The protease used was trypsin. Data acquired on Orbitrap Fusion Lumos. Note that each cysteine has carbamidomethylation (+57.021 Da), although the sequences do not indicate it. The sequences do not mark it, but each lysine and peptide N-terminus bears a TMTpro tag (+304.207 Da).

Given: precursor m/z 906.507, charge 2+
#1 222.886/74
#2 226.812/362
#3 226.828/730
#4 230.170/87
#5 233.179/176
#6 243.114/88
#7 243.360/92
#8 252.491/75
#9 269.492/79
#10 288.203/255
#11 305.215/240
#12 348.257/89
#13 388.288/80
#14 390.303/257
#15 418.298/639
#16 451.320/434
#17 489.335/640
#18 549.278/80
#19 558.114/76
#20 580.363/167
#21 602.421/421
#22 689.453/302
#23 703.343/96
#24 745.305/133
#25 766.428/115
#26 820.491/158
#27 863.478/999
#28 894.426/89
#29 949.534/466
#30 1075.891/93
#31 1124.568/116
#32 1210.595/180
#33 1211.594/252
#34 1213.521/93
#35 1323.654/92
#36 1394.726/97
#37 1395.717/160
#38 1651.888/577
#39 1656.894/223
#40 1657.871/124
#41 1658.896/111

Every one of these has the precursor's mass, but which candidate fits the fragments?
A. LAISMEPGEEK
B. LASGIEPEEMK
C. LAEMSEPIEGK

A

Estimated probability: 99%
Assigned peaks:
y1	451.320
y2	580.363
y4	766.428
y5	863.478
y8	1210.595
y10	1394.726
b1	418.298
b2	489.335
b3	602.421
b4	689.453
b5	820.491
b6	949.534
a1	390.303
tag ion	305.215
y8 iso1	1211.594